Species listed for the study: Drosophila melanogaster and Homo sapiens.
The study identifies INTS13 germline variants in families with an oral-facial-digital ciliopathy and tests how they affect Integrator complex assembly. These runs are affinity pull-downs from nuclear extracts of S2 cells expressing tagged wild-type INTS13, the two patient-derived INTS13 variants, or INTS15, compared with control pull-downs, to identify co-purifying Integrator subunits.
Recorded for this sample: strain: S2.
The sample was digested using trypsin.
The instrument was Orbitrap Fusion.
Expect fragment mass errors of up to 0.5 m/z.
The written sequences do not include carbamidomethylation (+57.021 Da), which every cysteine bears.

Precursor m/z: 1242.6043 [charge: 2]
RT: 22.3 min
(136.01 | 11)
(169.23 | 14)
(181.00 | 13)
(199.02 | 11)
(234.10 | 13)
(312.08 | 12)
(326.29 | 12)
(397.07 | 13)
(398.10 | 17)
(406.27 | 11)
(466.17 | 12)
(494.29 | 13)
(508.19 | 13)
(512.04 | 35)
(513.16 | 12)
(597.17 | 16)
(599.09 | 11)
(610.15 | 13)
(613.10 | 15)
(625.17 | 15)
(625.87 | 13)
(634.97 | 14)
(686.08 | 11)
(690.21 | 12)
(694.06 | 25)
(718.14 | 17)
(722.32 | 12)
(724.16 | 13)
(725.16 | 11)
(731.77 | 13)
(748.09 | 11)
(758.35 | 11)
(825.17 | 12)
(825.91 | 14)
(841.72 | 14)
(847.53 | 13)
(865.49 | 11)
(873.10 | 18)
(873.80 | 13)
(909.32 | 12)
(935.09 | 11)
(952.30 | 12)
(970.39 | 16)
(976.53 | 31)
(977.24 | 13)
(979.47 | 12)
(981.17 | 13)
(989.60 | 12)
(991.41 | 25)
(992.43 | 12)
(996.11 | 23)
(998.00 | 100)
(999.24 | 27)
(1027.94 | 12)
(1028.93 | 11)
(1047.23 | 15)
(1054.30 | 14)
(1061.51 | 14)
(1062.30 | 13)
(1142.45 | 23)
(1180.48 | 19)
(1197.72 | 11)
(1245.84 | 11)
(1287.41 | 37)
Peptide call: EAPVEADIVSSVPESGTAAAHGYAR
Conf.: 90%
Could also be: none found
PTMs: none | Intensity explained: 17% | Cleavages seen: 7 of 24 | Residues whose order the peaks leave open: E1-A2, P3-V4, E5-A6, D7-I8, V9-V12, P13-E14, S15-H21, G22-R25
Matched peaks: 1287.41 (y13) | 694.06 (y14 2+ or b7-H2O) | 1142.45 (y23 2+) | 597.17 (b6) | 1061.51 (y11) | 397.07 (b4) | 508.19 (b5-H2O) | 825.17 (b8) | 466.17 (y4) | 136.01 (immonium Y)